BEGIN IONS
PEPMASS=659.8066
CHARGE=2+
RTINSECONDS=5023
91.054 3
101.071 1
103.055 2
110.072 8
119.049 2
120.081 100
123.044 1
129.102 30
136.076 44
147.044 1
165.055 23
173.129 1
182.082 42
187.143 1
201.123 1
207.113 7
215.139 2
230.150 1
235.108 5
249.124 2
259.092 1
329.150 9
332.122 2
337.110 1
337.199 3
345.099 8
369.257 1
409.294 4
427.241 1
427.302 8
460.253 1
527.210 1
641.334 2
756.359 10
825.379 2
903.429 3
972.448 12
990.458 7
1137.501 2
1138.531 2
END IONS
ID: KTFTYDFSFY
Confidence: 0.99
Molecular formula: C66H83N11O18
Theoretical neutral mass: 1317.5918 Da
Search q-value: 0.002
Source protein: Kinesin-like protein KIF16B (KIF16B, Q96L93)
Taxon: Homo sapiens
Observed mass: 1317.599 Da
Residues the ladder does not order: K1-T2, F3-Y5
Explained peaks: immonium F at 120.08, immonium Y at 136.08, y1 at 182.08, int. FS-CO at 207.11, b2 at 230.15, int. FS at 235.11, int. TF at 249.12, y2 at 329.15, b4-H2O at 460.25, b5 at 641.33, b6 at 756.36, b7 at 903.43, b8-H2O at 972.45, b8 at 990.46

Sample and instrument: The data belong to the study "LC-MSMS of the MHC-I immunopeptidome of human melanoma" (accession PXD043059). The sample material stems from Homo sapiens. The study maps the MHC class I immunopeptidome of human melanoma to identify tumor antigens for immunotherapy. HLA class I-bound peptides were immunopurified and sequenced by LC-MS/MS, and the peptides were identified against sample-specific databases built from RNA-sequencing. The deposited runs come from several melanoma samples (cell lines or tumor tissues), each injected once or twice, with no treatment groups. The peptides were measured without protease digestion. Source instrument: orbitrap.